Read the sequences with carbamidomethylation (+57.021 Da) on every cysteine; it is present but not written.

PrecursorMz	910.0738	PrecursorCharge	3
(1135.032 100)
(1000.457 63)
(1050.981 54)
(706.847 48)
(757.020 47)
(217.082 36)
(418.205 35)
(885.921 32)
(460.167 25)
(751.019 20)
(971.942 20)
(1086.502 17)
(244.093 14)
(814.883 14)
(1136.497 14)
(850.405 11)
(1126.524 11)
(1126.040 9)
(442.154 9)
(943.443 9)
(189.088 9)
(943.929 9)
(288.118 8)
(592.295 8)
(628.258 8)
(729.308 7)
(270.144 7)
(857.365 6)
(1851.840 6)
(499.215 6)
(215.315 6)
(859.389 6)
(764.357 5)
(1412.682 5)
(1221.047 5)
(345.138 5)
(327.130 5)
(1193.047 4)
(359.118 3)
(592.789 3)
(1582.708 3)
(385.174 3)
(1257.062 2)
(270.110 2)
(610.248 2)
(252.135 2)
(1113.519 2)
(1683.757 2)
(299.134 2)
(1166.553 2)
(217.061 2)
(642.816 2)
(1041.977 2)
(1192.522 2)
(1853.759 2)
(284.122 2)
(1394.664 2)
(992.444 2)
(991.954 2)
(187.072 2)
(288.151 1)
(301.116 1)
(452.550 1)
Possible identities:
  TDAGDPATGGDAATDGATPARPTGADGGER (confidence 0.99)
Chemical formula: C107H170N36O48 | Mass error: +1.0 ppm | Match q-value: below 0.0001 | From protein: PLL-like beta propeller domain-containing protein (FRAAL2217, Q0RNM0) | Protein's organism: Frankia alni | Observed mass: 2727.200 Da
Assigned peaks:
187.072: DA internal
189.088: a2
217.082: b2
244.093: DAG internal
252.135: PAT-H2O internal
270.110: b3-H2O
270.144: PAT internal
284.122: DPA internal
288.118: b3
301.116: GGDA internal
327.130: b4-H2O
345.138: b4
359.118: DAGD internal
385.174: DPAT internal
418.205: y4
442.154: b5-H2O
460.167: b5
499.215: PATGGD internal
592.295: y12++
610.248: b7-H2O
628.258: b7
642.816: y13++
706.847: y15++
729.308: b8
764.357: y16++
814.883: y17++
850.405: y18++
859.389: y9
885.921: y19++
943.443: y20++
971.942: y21++
991.954: y22-NH3++
1000.457: y22++
1041.977: y23-H2O++
1050.981: y23++
1086.502: y24++
1126.524: y25-NH3++
1135.032: y25++
1166.553: y12-NH3
1192.522: y26++
1221.047: y27++
1394.664: y15-H2O
1412.682: y15

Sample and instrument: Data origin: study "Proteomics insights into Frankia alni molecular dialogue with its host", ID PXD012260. Organism of origin: Frankia alni ACN14a. Conditions of this sample: strain: ACN14a. Digested with trypsin. Spectra from Q Exactive.